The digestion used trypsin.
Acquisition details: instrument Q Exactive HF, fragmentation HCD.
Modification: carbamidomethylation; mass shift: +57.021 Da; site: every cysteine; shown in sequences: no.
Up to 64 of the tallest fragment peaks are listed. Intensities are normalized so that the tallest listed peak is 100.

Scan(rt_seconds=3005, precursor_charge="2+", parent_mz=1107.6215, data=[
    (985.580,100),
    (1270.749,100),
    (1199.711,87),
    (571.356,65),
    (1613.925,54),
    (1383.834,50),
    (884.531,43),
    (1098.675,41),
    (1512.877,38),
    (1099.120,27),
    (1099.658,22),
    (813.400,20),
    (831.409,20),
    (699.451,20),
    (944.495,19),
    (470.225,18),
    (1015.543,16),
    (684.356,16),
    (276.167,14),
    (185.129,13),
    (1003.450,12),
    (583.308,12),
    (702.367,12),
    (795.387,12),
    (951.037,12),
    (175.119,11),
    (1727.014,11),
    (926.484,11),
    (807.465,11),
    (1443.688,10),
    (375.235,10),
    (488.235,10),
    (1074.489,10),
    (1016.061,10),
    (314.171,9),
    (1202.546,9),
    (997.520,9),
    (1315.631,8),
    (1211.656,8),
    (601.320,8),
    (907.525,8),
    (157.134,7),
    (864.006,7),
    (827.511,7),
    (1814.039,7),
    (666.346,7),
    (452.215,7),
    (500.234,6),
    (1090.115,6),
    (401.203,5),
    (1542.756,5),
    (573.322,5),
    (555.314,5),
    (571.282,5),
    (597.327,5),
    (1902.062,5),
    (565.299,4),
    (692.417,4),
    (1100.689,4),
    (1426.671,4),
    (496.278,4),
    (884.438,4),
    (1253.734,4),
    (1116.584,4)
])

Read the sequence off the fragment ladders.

A neutral mass of 2213.228 Da follows from the precursor at m/z 1107.6215 with charge 2+.

y-ion ladder, read starting at the C-terminus, from H2O plus a proton (19.018):
y1 175.119: +156.101 = R
y2 276.167: +101.048 = T
y3 375.235: +99.068 = V
y5 571.356: +196.121 = a gap, perhaps P + V
y6 699.451: +128.095 = K
y7 827.511: +128.060 = Q
y8 884.531: +57.020 = G
y9 985.580: +101.049 = T
y11 1199.711: +214.131 = a gap, perhaps L/I + T
y12 1270.749: +71.038 = A
y13 1383.834: +113.085 = L/I
y14 1512.877: +129.043 = E
y15 1613.925: +101.048 = T
y16 1727.014: +113.089 = L/I
y17 1814.039: +87.025 = S
Subtracting the last y ion from MH+: 400.20 = a gap (residues unknown)

b ions read from the N-terminal end; the starting point is a proton (1.007):
b2 185.129: +184.122 = a gap, perhaps A + L/I
b3 314.171: +129.042 = E
b4 401.203: +87.032 = S
b5 488.235: +87.032 = S
b6 601.320: +113.085 = L/I
b7 702.367: +101.047 = T
b8 831.409: +129.042 = E
b9 944.495: +113.086 = L/I
b11 1116.584: +172.089 = a gap, perhaps A + T

Given the precursor mass, the b ion at 1116.584 and the y ion at 1199.711 break bonds that are 101.05 apart: T
Given the precursor mass, the b ion at 1116.584 and the y ion at 985.580 break bonds that are 113.08 apart: L/I

From these steps alone: {184.122}ESSLTELATLTGQK{196.121}VTR. Any L could be I.

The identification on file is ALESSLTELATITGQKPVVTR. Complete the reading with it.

The gap of 184.122 is AL, calculated 184.121.
The gap of 196.121 is PV, calculated 196.121.
Whole peptide: calculated 2213.227 Da, measured 2213.228.

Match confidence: firm, 99%
Ion assignments: 157.134 [a2], 175.119 [y1], 185.129 [b2], 276.167 [y2], 314.171 [b3], 375.235 [y3], 401.203 [b4], 470.225 [b5-H2O], 488.235 [b5], 571.356 [y5], 573.322 [a6], 583.308 [b6-H2O], 601.320 [b6], 684.356 [b7-H2O], 692.417 [y13^2], 699.451 [y6], 702.367 [b7], 807.465 [y15^2], 813.400 [b8-H2O], 827.511 [y7], 831.409 [b8], 864.006 [y16^2], 884.531 [y8], 907.525 [y17^2], 926.484 [b9-H2O], 944.495 [b9], 951.037 [y18^2], 985.580 [y9], 997.520 [b10-H2O], 1116.584 [b11], 1199.711 [y11], 1211.656 [b12-H2O], 1270.749 [y12], 1383.834 [y13], 1512.877 [y14], 1613.925 [y15], 1727.014 [y16], 1814.039 [y17]
Probable co-eluting peptide: SATGDELVQLQAPEDMNLER [z=2] - 1003.450 [y8], 1074.489 [y9], 1202.546 [y10], 1315.631 [y11], 1443.688 [y12], 1542.756 [y13]